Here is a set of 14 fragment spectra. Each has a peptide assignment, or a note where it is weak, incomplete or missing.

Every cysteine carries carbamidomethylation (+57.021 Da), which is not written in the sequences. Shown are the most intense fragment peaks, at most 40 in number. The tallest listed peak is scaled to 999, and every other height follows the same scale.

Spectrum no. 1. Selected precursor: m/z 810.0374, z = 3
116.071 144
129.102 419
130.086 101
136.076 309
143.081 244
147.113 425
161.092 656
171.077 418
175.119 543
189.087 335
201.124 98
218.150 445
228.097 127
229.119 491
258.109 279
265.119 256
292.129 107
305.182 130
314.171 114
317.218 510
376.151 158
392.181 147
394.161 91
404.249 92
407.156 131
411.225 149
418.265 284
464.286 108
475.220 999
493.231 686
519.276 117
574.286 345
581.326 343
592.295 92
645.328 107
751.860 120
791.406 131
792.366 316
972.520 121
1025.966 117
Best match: TSSTSGTSTDNTAEDHKNEGFLK via the M+1 peak
Reliability: good
Could also be: none in contention
Molecular formula: C98H155N29O43 | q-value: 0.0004
Explained peaks:
129.10	y1-H2O
130.09	y1-NH3
147.11	y1
161.09	a2
171.08	b2-H2O
189.09	b2
258.11	b3-H2O
464.29	y4
751.86	y13^2
972.52	y8
1025.97	y19^2

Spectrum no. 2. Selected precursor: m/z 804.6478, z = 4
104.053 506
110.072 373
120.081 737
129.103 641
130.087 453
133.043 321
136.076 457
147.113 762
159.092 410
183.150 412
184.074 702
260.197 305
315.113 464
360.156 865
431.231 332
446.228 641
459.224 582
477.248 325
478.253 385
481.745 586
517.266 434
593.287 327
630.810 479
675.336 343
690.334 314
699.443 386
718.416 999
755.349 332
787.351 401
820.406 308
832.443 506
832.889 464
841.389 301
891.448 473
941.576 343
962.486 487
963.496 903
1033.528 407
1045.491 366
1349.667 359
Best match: VGEHHFLAAATSGACATIASDALMNPFDVIK via the M+1 peak
Reliability: good
Could also be: none in contention
Molecular formula: C141H220N38O44S2 | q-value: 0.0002
Explained peaks:
104.05	imm. M
110.07	imm. H
120.08	imm. F
129.10	a2
130.09	y1-NH3
133.04	imm. C(cam)
147.11	y1
260.20	y2
360.16	int(PFD)
446.23	b8^2
459.22	int(PFDV)
481.75	b9^2
517.27	b10^2
630.81	b13-H2O^2
675.34	b14^2
718.42	y6
755.35	b15^2
820.41	b7
841.39	b17^2
891.45	b8
962.49	b9
963.50	y8
1033.53	b10
1349.67	b14

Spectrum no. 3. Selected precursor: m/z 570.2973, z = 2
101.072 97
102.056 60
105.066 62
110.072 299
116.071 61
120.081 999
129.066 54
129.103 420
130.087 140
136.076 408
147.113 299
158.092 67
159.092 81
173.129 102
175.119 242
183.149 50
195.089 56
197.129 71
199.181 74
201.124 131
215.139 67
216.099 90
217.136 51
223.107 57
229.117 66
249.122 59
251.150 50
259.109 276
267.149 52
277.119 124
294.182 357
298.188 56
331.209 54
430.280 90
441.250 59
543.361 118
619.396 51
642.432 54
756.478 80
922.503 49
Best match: no confident match

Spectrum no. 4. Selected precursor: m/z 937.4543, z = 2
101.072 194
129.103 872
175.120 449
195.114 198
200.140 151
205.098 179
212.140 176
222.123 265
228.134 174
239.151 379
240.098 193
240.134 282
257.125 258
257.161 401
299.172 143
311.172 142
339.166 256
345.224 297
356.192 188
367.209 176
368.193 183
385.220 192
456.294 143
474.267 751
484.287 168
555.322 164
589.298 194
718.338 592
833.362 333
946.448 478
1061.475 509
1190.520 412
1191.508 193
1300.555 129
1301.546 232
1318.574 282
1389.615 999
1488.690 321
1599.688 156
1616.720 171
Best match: KQQVAQEDIDEDEAVR via the M+1 peak
Reliability: firm
Could also be: none in contention
Molecular formula: C76H125N23O32 | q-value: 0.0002
Explained peaks:
101.07	imm. Q
175.12	y1
200.14	int(QV-CO)
228.13	int(QV)
239.15	b2-H2O
240.13	b2-NH3
257.13	int(QQ)
257.16	b2
299.17	int(QVA)
345.22	y3
356.19	int(QQV)
367.21	b3-H2O
368.19	b3-NH3
385.22	b3
456.29	a4
474.27	y4
484.29	b4
555.32	b5
589.30	y5
718.34	y6
833.36	y7
946.45	y8
1061.48	y9
1190.52	y10
1300.56	y11-H2O
1301.55	y11-NH3
1318.57	y11
1389.62	y12
1488.69	y13

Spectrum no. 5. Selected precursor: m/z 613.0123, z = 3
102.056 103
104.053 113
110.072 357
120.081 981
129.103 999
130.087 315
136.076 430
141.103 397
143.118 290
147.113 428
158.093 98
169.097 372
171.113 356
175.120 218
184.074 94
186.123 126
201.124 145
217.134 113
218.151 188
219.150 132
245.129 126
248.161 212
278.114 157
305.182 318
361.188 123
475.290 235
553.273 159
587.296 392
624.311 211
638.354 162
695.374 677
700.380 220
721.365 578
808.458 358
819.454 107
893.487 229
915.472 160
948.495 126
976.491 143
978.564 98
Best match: APSNKFNVGIIGYGLSAK via the M+1 peak
Reliability: good
Could also be: none in contention
Molecular formula: C84H134N22O24 | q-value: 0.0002
Explained peaks:
120.08	imm. F
129.10	y1-H2O
130.09	y1-NH3
136.08	imm. Y
141.10	a2
143.12	int(GI-CO)
147.11	y1
169.10	b2
171.11	int(GI)
201.12	y2-NH3
218.15	y2
278.11	int(GYG)
305.18	y3
361.19	int(FNV)
475.29	y5
638.35	y6
695.37	y7
808.46	y8
915.47	b9
978.56	y10

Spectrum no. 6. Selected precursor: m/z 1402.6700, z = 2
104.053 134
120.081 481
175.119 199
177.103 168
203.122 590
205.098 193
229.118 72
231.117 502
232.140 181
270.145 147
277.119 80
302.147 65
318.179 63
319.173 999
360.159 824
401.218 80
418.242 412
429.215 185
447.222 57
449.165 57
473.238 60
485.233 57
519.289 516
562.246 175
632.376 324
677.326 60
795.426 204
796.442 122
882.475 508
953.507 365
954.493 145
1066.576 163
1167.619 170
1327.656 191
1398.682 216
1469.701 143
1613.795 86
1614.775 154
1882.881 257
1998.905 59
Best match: MVELGFEDPATGSAACTLASYLTVSGR via the M+1 peak
Reliability: firm
Could also be: none in contention
Molecular formula: C120H191N31O42S2 | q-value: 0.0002
Explained peaks:
104.05	imm. M
120.08	imm. F
175.12	y1
177.10	int(GF-CO)
203.12	a2
205.10	int(GF)
229.12	int(VE)
231.12	b2
232.14	y2
270.15	int(PAT)
277.12	int(FE)
302.15	y3-NH3
318.18	int(LGF)
319.17	y3
360.16	b3
401.22	y4-NH3
418.24	y4
447.22	int(ELGF)
449.17	int(GFED)
473.24	b4
485.23	int(PATGSA)
519.29	y5
632.38	y6
677.33	b6
795.43	y7
882.48	y8
953.51	y9
1066.58	y10
1167.62	y11
1327.66	y12
1398.68	y13
1613.80	y16

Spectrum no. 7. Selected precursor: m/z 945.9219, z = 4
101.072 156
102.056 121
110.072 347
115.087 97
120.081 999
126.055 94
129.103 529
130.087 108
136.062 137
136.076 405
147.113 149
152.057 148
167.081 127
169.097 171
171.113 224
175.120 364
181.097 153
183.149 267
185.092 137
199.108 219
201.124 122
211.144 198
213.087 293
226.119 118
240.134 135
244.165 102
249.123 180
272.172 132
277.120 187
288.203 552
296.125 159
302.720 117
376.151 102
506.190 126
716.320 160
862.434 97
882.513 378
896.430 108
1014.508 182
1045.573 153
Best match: FENDPLPDYPT(ph)PTDELDTPTQMHYPIATPDLR via the M+1 peak
Reliability: speculative
Could also be: FENDPLPDYPTPTDELDT(ph)PTQMHYPIATPDLR via the M+1 peak (speculative); FENDPLPDY(ph)PTPTDELDTPTQMHYPIATPDLR via the M+1 peak (speculative); FENDPLPDY(ph)PTPTDELDTPTQ(deam)MHYPIATPDLR (speculative)
Explained peaks for the leading candidate:
101.07	imm. Q
102.06	imm. E
110.07	imm. H
120.08	imm. F
136.08	imm. Y
171.11	int(PT-CO)
175.12	y1
181.10	int(PT-H2O)
183.15	int(PL-CO)
185.09	int(DP-CO)
199.11	int(PT)
211.14	int(PL)
213.09	int(DP)
249.12	a2
277.12	b2
288.20	y2
376.15	int(PDY)
506.19	b4
862.43	y15-NH3^2
882.51	y8
1045.57	y9

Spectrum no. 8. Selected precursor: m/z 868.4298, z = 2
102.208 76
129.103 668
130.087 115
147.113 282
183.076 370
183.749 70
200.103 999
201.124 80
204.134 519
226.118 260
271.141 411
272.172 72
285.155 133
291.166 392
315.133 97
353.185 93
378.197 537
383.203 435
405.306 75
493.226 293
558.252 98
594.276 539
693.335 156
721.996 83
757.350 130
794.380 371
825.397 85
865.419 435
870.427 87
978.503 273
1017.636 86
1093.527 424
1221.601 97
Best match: AQAENKDIATVTDSSGK via the M+1 peak
Reliability: firm
Could also be: none in contention
Molecular formula: C70H119N21O30 | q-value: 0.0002
Explained peaks:
129.10	y1-H2O
130.09	y1-NH3
147.11	y1
183.08	b2-NH3
200.10	b2
201.12	int(TV)
204.13	y2
271.14	b3
291.17	y3
378.20	y4
493.23	y5
594.28	y6
693.34	y7
757.35	b7
794.38	y8
865.42	y9
870.43	b8
978.50	y10
1093.53	y11

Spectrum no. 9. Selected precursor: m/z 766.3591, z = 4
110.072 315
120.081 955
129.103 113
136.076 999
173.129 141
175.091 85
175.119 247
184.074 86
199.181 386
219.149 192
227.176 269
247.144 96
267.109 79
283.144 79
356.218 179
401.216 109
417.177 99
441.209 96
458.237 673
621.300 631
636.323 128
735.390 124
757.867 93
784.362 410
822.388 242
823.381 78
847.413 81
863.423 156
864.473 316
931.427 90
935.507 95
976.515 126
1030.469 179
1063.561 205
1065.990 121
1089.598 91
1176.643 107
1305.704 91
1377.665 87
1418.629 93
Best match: VFMTRPDALSCVHEPFGDAFYYGPER via the M+1 peak
Reliability: good
Could also be: none in contention
Molecular formula: C139H197N35O40S2 | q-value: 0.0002
Explained peaks:
110.07	imm. H
120.08	imm. F
136.08	imm. Y
175.12	y1
219.15	a2
247.14	b2
267.11	int(HE)
401.22	y3
417.18	int(PFGD)
441.21	y4-NH3
458.24	y4
621.30	y5
757.87	b13^2
784.36	y6
822.39	b14^2
847.41	b7
931.43	y7
1030.47	b18^2
1065.99	b19^2
1377.67	b12
1418.63	y12

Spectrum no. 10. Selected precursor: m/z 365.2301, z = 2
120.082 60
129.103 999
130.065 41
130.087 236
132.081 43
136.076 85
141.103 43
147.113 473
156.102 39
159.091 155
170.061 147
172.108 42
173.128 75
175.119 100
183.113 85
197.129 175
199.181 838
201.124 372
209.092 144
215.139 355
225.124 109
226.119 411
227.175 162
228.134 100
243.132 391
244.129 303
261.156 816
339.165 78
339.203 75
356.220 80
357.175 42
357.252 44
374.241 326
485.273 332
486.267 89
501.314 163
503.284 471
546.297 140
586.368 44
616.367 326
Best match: none found

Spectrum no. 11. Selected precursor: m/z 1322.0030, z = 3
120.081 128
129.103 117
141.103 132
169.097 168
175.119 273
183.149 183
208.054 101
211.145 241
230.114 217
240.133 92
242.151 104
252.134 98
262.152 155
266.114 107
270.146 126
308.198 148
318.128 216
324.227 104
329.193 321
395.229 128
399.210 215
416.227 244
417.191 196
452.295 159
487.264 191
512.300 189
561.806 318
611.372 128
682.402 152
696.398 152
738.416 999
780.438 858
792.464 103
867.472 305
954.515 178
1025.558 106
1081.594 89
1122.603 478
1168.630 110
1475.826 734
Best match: MWVVESAS(ph)PSPSAPATPLLQASSLPPLSTLSPPVASPGR via the M+1 peak
Reliability: tentative
Could also be: MWVVESASPS(ph)PSAPATPLLQASSLPPLSTLSPPVASPGR via the M+1 peak (speculative); MWVVES(ph)ASPSPSAPATPLLQASSLPPLSTLSPPVASPGR via the M+1 peak (speculative); MWVVESASPSPSAPAT(ph)PLLQASSLPPLSTLSPPVASPGR via the M+1 peak (speculative)
Positional isomers that this scan does not fully resolve.
Explained peaks for the leading candidate:
141.10	int(AP-CO)
169.10	int(AP)
175.12	y1
183.15	int(PL-CO)
211.15	int(PL)
240.13	int(APA)
242.15	int(LQ)
252.13	int(PAT-H2O)
270.15	int(PAT)
308.20	int(LPP)
318.13	b2
324.23	int(PLL)
329.19	y3
395.23	int(SLPP)
416.23	y4
417.19	b3
487.26	y5
738.42	y15^2
780.44	y8
867.47	y9
1081.59	y11
1168.63	y12
1475.83	y15

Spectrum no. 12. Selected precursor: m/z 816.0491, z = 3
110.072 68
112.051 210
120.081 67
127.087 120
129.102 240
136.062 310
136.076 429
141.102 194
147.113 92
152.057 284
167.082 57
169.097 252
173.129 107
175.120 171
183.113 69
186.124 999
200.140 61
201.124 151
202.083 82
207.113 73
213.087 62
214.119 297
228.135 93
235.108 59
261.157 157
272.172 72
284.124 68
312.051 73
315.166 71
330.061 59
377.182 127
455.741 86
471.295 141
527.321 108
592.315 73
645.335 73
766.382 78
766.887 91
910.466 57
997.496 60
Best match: NVYASNLAETDAGTANKSS(ph)PLGGK via the M+1 peak
Reliability: speculative
Could also be: NVYASNLAETDAGTANKS(ph)SPLGGK via the M+1 peak (speculative); NVYAS(ph)NLAETDAGTANKSSPLGGK via the M+1 peak (speculative)
Positional isomers that this scan does not fully resolve.
Explained peaks for the leading candidate:
129.10	y1-H2O
136.08	imm. Y
147.11	y1
186.12	a2
214.12	b2
228.14	int(LGG)
261.16	y3
315.17	int(SNL)
377.18	b3
471.30	y5

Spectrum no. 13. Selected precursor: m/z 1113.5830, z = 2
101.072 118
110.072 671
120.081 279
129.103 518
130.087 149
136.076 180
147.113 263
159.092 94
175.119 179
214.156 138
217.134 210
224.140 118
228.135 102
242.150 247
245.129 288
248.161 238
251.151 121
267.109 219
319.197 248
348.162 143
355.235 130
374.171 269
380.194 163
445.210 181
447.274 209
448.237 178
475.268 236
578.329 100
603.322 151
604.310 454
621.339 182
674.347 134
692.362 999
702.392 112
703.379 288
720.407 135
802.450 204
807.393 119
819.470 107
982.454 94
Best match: QLLHEVVIEEDLDPFEATK via the M+1 peak
Reliability: good
Could also be: none in contention
Molecular formula: C100H157N23O34 | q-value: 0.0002
Explained peaks:
101.07	a1
110.07	imm. H
120.08	imm. F
129.10	y1-H2O
130.09	y1-NH3
147.11	y1
214.16	a2
217.13	int(PF-CO)
224.14	b2-H2O
242.15	b2
245.13	int(PF)
248.16	y2
251.15	int(LH)
267.11	int(HE)
319.20	y3
355.24	b3
374.17	int(PFE)
380.19	int(LHE)
445.21	int(PFEA)
448.24	y4
475.27	b4-NH3
603.32	b5-H2O
604.31	b5-NH3
621.34	b5
674.35	y6-H2O
692.36	y6
702.39	b6-H2O
703.38	b6-NH3
720.41	b6
802.45	b7-NH3
807.39	y7
819.47	b7

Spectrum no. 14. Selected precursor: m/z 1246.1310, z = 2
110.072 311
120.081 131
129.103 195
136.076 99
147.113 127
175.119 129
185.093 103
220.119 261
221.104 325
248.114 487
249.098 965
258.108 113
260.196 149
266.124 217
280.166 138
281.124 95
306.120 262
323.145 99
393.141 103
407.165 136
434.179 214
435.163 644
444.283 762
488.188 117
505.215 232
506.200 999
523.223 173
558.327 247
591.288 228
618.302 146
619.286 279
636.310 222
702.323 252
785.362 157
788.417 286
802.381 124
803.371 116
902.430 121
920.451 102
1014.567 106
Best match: QHGEAITTVFYNDLITENPSLK via the M+1 peak
Reliability: good
Could also be: none in contention
Molecular formula: C111H172N28O37 | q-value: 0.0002
Explained peaks:
110.07	imm. H
120.08	imm. F
129.10	y1-H2O
136.08	imm. Y
147.11	y1
185.09	int(PS)
248.11	b2-H2O
249.10	b2-NH3
258.11	int(GEA)
260.20	y2
266.12	b2
306.12	b3-NH3
323.15	b3
393.14	int(YND)
434.18	b4-H2O
435.16	b4-NH3
444.28	y4
505.22	b5-H2O
506.20	b5-NH3
523.22	b5
558.33	y5
618.30	b6-H2O
619.29	b6-NH3
636.31	b6
788.42	y7
920.45	b9-NH3
1014.57	y9

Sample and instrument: The biological material was derived from Neurospora crassa. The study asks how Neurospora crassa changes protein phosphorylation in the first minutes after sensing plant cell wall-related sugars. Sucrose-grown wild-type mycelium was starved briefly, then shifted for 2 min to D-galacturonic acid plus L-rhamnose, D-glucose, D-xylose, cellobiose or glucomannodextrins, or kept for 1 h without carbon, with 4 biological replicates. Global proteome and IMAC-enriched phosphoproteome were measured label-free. Proteins were cut into peptides with trypsin. Data were collected on Q Exactive.